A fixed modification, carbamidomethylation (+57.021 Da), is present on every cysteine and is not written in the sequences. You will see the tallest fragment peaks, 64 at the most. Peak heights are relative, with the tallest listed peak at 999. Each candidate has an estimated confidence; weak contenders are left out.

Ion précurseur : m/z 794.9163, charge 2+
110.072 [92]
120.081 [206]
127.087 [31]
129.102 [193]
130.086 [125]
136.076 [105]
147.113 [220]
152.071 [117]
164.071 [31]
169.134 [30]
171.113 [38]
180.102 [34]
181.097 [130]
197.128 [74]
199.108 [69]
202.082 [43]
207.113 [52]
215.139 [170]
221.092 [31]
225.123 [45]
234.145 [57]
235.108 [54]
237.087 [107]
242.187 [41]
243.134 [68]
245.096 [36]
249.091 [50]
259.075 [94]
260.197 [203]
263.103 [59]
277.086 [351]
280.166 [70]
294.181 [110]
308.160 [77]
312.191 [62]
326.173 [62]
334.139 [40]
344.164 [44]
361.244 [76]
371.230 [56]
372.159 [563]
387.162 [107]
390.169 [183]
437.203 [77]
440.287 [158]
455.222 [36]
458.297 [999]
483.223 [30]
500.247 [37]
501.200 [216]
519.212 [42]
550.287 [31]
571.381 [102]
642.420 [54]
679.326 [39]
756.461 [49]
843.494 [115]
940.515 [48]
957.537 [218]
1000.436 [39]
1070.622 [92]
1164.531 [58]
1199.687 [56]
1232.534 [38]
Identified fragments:
147.113: y1
260.197: y2
361.244: y3
458.297: y4
571.381: y5
642.420: y6
756.461: y7
843.494: y8
957.537: y9
1070.622: y10
243.134: b2
390.169: b3
519.212: b4
129.102: y1-H2O
130.086: y1-NH3
242.187: y2-H2O
440.287: y4-H2O
940.515: y9-NH3
225.123: b2-H2O
326.173: b3-CH4SO
372.159: b3-H2O
501.200: b4-H2O
1000.436: b9-H2O
215.139: a2
171.113: int(PT-CO)
181.097: int(PT-H2O)
199.108: int(PT)
202.082: int(NS)
249.091: int(M(+15.99)E-CO)
259.075: int(M(+15.99)E-H2O)
277.086: int(M(+15.99)E)
294.181: int(LPT-H2O)
312.191: int(LPT)
387.162: int(NSNA)
Rank 1: ELM(+15.99)ELNSNALPTLK, near certain, 99%
Molecular formula: C68H117N17O24S
Monoisotopic mass: 1587.8178 Da
Precursor error: +0.1 ppm
Share of listed intensity explained: 74%
Bond coverage: 12 of 13
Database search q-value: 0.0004
Measured neutral mass: 1587.818 Da
Order not fixed by the main ion series: E1-L2

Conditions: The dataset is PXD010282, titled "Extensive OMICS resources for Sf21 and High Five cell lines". The study's record names Spodoptera frugiperda and Trichoplusia ni. The sample: strain: Sf21; material: cells; extract: tryptic peptides, high pH reversed-phase prefractionated; method: MaxQuant Andromeda peak list, HCD FTMS. Proteolytic enzyme: trypsin. Note that fragments of known charge are reported as if singly charged.